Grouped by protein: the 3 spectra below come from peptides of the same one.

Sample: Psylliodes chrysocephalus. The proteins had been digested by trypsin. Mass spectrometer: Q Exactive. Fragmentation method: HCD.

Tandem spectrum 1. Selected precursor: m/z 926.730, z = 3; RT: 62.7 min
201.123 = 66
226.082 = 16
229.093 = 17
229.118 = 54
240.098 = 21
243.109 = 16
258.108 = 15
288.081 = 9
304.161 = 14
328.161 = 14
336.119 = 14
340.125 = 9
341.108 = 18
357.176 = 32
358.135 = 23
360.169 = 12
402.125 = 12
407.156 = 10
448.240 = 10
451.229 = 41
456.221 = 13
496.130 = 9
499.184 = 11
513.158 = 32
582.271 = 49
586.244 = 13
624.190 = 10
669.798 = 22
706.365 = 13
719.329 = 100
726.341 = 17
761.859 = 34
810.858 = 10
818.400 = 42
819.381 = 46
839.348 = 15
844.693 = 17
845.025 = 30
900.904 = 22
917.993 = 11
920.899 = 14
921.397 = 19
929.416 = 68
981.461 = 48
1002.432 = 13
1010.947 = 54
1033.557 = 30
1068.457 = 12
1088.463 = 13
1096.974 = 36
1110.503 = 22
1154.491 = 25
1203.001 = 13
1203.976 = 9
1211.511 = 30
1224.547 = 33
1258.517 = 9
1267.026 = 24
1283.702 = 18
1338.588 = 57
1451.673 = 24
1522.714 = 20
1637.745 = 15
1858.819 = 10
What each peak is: y2 +ER (304.161), y3 +F (451.229), y4 +M (582.271), y5 +H (719.329), y5++ (360.169), y6 +V (818.400), y7 +Y (981.461), y8 +E (1110.503), y9 +N (1224.547), y10 +N (1338.588), y10++ (669.798), y11 +L (1451.673), y11++ (726.341), y12 +A (1522.714), y12++ (761.859), y13 +D (1637.745), y13++ (819.381), y14++ +Y (900.904), y15++ +G (929.416), y16++ +Y (1010.947), y17++ +D (1068.457), y18++ +G (1096.974), y19++ +D (1154.491), y20++ +N (1211.511), b2 +VE (229.118), b3 +Q (357.176), b5 +ND (586.244), y13-NH3++ (810.858), y15-NH3++ (920.899), y16-NH3++ (1002.432), y18-NH3++ (1088.463), y20-NH3++ (1203.001), y21-NH3++ (1267.026), a2 (201.123), EQ-H2O internal (240.098), QN internal (243.109), EQ internal (258.108), DGD internal (288.081), GDY internal (336.119), QND internal (358.135), NDGD internal (402.125), NEY internal (407.156), DYGY internal (499.184), y15-NH3++ iso1 (921.397)
ID: VEQNDGDYGYDALNNEYVHMFER 0.99
Likely co-fragmented peptide: NNVQIHLPLDFITAEK, 2+, precursor 926.50. Ions: b2 (229.093), b3 (328.161), y4 (448.240), b4 (456.221), b6 (706.365), y9 (1033.557), y11 (1283.702)

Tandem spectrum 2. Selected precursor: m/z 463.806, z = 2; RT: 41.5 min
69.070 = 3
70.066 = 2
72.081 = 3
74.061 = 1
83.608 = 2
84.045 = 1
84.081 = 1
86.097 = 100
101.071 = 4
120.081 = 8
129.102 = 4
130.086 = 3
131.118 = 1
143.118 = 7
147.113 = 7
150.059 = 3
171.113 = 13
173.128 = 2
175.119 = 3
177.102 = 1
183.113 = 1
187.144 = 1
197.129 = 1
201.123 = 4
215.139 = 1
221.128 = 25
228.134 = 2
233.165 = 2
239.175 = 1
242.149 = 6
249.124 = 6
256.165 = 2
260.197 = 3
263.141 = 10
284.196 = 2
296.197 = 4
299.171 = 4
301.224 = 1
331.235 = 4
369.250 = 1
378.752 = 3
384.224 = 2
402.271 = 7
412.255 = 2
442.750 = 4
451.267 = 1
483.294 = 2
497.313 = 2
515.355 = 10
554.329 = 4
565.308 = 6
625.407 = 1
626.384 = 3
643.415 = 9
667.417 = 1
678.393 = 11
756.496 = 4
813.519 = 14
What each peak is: y1 +K (147.113), y2 +I (260.197), y3 +A (331.235), y4 +A (402.271), y5 +I (515.355), y6 +Q (643.415), y7 +L (756.496), y7++ (378.752), y8 +G (813.519), b2 +IG (171.113), b3 +L (284.196), b4 +Q (412.255), b7 +IAA (667.417), y1-H2O (129.102), y1-NH3 (130.086), y6-NH3 (626.384), a2 (143.118), LQ internal (242.149), IAA internal (256.165), GLQ internal (299.171), IAAI internal (369.250), QIAA internal (384.224), Imm-Q-NH3 (84.045), Imm-K-NH3 (84.081), Imm-L/I (86.097), Imm-Q (101.071)
ID: IGLQIAAIK 0.99

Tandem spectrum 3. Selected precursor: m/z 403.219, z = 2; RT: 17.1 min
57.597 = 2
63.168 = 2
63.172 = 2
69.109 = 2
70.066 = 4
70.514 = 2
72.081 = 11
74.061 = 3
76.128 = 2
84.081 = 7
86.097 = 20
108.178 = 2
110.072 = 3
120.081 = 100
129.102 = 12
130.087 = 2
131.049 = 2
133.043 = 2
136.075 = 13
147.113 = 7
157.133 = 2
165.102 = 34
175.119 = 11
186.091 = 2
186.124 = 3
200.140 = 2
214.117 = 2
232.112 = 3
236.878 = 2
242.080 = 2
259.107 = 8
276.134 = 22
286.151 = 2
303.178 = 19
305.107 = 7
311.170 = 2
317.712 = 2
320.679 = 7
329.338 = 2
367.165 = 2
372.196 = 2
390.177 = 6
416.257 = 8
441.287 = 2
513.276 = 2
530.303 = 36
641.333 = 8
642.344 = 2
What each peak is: y1 +R (175.119), y3 +GA (303.178), y4 +I (416.257), y5 +N (530.303), b2 +FQ (276.134), b3 +N (390.177), y3-NH3 (286.151), y5-NH3 (513.276), y6-NH3 (641.333), b2-NH3 (259.107), Imm-L/I (86.097), Imm-F (120.081)
ID: FQNIGAR 0.95

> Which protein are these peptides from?
Heat shock protein 60 (PSYICH_LOCUS5793, A0A9P0CME0).

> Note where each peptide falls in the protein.
FQNIGAR (90-96), IGLQIAAIK (293-301), VEQNDGDYGYDALNNEYVHMFER (494-516).

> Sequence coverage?
7% (39 of 573 residues).